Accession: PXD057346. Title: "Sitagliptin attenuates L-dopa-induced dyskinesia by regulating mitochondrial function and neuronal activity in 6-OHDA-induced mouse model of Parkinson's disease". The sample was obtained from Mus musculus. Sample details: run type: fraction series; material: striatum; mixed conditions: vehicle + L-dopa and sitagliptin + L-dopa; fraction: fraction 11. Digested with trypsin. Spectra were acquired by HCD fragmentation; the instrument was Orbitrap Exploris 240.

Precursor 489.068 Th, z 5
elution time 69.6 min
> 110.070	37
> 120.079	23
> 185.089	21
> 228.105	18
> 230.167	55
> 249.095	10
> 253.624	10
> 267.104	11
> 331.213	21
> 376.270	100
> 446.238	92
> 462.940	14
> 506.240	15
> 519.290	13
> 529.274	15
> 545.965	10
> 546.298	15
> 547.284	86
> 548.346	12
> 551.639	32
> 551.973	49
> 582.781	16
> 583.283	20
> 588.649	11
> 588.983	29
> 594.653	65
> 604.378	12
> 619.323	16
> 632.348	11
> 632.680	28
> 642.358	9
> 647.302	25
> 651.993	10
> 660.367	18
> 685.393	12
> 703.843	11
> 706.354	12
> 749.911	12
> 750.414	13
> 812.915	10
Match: [+229.1629]-TDTLEHELRREVEDLK[+229.1629]
Match confidence: confident
Formula: C99[13C]8H179N27[15N]2O35
Calculated mass: 2440.3327 Da
Bonds covered: 8 of 15
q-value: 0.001
Organism: Mus musculus
Observed mass: 2440.304 Da
Order not shown by the fragments: H6-E7, L8-E13, D14-L15
Assigned peaks:
y1	376.270
b2	446.238
b3	547.284
y12^3	594.653
intact tag	230.167
y11^3 isotope	551.973
H immonium	110.070
y11^3	551.639
b1	331.213
b4	660.367
b3-H2O	529.274
y9^3	462.940
y10-NH3^2 isotope	750.414
a3	519.290
y10-NH3^2	749.911
y3	604.378
y9-NH3^2	685.393
internal-EH	267.104
y13^3	632.348
internal-EH-H2O	249.095
b4-H2O	642.358